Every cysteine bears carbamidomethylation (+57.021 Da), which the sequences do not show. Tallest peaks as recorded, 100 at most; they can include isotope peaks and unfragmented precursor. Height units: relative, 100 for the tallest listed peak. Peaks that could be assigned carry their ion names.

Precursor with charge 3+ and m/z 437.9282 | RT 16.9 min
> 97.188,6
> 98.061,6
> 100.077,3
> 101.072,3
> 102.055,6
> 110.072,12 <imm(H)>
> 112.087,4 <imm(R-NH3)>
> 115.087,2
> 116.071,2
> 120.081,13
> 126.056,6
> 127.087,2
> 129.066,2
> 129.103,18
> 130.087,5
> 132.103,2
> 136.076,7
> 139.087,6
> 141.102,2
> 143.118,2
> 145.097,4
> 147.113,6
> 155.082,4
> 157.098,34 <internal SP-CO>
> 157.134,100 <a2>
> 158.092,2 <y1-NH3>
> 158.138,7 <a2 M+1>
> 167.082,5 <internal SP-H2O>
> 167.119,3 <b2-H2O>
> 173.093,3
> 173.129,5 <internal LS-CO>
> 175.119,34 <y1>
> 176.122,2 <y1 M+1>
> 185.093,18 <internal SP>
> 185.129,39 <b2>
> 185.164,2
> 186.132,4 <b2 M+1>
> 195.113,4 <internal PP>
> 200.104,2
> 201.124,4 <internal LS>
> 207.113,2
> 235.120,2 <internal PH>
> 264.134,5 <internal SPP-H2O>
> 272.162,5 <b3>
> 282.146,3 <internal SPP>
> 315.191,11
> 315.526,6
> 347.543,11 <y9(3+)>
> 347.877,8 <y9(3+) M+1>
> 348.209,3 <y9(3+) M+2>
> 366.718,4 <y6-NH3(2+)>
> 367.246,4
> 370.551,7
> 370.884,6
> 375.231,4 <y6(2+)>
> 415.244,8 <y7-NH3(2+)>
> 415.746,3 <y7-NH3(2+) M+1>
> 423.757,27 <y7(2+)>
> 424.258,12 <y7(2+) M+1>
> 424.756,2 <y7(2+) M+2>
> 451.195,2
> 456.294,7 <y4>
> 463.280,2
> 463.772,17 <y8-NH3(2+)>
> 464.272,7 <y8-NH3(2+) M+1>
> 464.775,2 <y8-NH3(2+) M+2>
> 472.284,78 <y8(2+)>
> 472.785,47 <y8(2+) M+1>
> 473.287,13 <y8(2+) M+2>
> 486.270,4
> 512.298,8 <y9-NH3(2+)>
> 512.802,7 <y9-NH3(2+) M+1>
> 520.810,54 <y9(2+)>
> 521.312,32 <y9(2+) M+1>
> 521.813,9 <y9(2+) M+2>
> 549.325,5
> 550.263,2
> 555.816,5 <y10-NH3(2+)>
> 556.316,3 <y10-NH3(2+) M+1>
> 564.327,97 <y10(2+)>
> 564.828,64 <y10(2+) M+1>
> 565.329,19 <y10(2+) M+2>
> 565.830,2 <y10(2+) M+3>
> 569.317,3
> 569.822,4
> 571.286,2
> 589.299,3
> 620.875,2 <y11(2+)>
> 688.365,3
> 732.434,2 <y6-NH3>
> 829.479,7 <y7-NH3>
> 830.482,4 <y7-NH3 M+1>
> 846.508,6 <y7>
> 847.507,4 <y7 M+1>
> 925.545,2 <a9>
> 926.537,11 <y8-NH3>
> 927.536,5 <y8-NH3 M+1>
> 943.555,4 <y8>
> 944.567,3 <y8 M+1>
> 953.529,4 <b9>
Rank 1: ALSPPPHRPAIR (99%)
PTMs: none | Matched intensity: 83% | Cleavages seen: 9 of 11 | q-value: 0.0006 | Protein: Myosin heavy chain isoform L (Mhc, A0A1B1NJ80) | Stretches of unproven order: H7-R8, A10-I11

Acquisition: Experimental condition: material: dried whole insect powder. The enzyme used for digestion was trypsin. The peptides were measured on Q Exactive HF.